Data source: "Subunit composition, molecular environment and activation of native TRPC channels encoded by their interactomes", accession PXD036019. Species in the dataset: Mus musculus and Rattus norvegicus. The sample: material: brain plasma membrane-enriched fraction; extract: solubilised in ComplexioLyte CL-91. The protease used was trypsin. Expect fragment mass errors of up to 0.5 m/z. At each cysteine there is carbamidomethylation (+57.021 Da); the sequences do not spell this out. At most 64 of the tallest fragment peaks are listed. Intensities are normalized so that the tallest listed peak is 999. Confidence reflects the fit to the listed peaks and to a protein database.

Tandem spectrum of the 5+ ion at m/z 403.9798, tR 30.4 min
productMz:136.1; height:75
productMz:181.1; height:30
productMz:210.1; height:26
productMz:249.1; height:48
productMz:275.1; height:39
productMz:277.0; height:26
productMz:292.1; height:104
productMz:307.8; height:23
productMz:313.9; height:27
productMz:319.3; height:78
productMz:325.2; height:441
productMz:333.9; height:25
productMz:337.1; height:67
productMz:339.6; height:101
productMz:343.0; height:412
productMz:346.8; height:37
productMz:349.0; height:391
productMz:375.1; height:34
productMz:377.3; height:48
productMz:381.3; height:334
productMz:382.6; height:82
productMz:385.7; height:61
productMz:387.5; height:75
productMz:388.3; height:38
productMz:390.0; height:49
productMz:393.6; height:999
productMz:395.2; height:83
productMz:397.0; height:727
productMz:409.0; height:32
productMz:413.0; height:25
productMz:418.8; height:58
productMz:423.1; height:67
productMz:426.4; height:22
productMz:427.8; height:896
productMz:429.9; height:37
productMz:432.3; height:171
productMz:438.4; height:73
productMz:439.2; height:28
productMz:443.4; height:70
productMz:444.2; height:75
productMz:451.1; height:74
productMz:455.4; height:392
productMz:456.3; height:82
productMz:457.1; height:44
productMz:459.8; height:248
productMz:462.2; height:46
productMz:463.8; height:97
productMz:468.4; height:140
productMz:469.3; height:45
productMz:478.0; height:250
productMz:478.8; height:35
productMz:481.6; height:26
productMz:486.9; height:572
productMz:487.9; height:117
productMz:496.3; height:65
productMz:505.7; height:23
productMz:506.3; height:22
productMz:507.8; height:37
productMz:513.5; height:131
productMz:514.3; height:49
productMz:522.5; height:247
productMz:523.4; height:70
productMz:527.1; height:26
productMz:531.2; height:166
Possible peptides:
1) YQGEHKDDAPTCGICHK, probability 99%
PTMs: only the fixed ones; Formula: C83H126N26O29S2; Calculated monoisotopic mass: 2014.8625 Da; Mass error: +0.0 ppm; Share of listed intensity explained: 24%; Bond coverage: 4 of 16; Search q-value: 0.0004; Observed mass: 2014.863 Da; Order taken from the database: Y1-Q2, G3-A9, T11-I14, C15-K17
Assignments:
y3 444.2
y8++ 486.9
b2 292.1
b10+++ 381.3
b8+++ or y8+++ 325.2
b3 or b9+++ 349.0
y9++ or b9++ 522.5